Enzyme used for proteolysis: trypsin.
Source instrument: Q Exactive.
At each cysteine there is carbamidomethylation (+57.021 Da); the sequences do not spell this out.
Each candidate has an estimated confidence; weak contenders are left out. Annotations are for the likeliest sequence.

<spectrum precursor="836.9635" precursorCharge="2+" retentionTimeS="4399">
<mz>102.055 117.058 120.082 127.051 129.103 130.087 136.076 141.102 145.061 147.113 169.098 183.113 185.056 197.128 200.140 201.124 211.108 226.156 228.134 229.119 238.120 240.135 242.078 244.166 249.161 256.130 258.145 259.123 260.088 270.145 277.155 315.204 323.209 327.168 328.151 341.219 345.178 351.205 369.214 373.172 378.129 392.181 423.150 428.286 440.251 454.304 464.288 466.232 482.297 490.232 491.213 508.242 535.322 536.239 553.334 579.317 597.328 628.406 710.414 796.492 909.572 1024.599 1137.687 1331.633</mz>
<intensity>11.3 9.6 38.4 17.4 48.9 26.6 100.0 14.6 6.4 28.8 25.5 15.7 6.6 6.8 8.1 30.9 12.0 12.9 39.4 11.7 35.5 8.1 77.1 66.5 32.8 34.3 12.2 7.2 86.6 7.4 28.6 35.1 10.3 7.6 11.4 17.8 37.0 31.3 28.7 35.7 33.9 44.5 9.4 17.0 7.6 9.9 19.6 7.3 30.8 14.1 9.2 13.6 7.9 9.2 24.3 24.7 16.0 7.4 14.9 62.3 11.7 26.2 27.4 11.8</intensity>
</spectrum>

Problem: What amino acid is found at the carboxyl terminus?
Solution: Lysine (K)

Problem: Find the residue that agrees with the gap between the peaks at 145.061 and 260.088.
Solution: Gap 115.027: aspartate (D), residue mass 115.027.

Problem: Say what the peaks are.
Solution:
147.113  y1 +K
244.166  y2 +P
315.204  y3 +A
428.286  y4 +L
628.406  y6 +SI
796.492  y8 +PA
909.572  y9 +L
1024.599  y10 +D
1137.687  y11 +L
145.061  b2 +GS
260.088  b3 +D
373.172  b4 +L
536.239  b5 +Y
129.103  y1-H2O
130.087  y1-NH3
226.156  y2-H2O
127.051  b2-H2O
242.078  b3-H2O
345.178  a4
508.242  a5
141.102  internal PA-CO
169.098  internal PA
183.113  internal SI-H2O
201.124  internal SI
229.119  internal DL
238.120  internal PAS-H2O
249.161  internal LY-CO
256.130  internal PAS
277.155  internal LY
369.214  internal LPAS
392.181  internal DLY
482.297  internal PASIL
553.334  internal PASILA
136.076  imm(Y)

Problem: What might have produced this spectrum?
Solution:
1) GSDLYLDLPASILAPK: confident, 99%

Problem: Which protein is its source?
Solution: GerMN domain-containing protein (FUT82_12800, A0A0B7H1V5, Treponema phagedenis), residues 96 to 111.

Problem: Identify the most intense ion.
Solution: Peak m/z 136.076 -> imm(Y): the immonium ion of tyrosine.